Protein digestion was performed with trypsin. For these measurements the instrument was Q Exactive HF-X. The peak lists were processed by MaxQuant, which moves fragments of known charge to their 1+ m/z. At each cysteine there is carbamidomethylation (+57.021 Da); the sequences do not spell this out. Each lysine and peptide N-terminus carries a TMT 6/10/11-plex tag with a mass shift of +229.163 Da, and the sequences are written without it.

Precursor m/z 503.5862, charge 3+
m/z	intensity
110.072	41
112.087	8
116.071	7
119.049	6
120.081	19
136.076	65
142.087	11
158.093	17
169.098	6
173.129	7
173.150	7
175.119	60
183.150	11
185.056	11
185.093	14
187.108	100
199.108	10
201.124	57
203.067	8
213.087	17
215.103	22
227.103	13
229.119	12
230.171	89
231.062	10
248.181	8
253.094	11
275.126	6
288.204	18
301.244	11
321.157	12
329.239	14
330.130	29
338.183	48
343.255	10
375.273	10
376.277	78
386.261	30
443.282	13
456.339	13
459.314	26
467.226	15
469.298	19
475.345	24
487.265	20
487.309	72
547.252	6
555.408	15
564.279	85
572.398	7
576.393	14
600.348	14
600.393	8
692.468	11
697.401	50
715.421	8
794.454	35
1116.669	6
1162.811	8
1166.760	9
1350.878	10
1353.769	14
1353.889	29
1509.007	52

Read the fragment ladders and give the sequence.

The neutral mass is 1507.737 Da for the 3+ precursor at m/z 503.5862.

y series read C-terminus first; origin at water plus a proton (19.018):
y1 175.119: +156.101 = R
y2 338.183: +163.064 = Y
y3 467.226: +129.043 = E
y4 564.279: +97.053 = P
MH+ minus the last y ion: 944.47 = a gap (residues unknown)

b ladder from the N-terminus, baseline proton = 1.007:
b1 329.239: +328.232 = V with the terminal +229.16
b2 386.261: +57.022 = G
b3 487.309: +101.048 = T
b4 600.393: +113.084 = L/I
b5 715.421: +115.028 = D

The complement of y 564.279 lies 230.05 from b 715.421: tentatively D + D

So far the sequence reads VGTLD[230.05 Da]PEYR, with masses in place of the unread parts. L = Leu or Ile.

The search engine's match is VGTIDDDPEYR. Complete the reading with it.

The gap of 230.05 is DD, calculated 230.054.
Its calculated mass is 1507.736 Da, and the precursor gives 1507.737.

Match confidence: high
Peak labels:
ion	m/z
immonium R-17	112.087
immonium Y	136.076
y1-17	158.093
y1	175.119
intact tag	230.171
a1	301.244
y2-17	321.157
b1	329.239
y2	338.183
b2	386.261
a3	459.314
y3	467.226
b3-18	469.298
b3	487.309
y4-17	547.252
y4	564.279
a4	572.398
b4	600.393
b5	715.421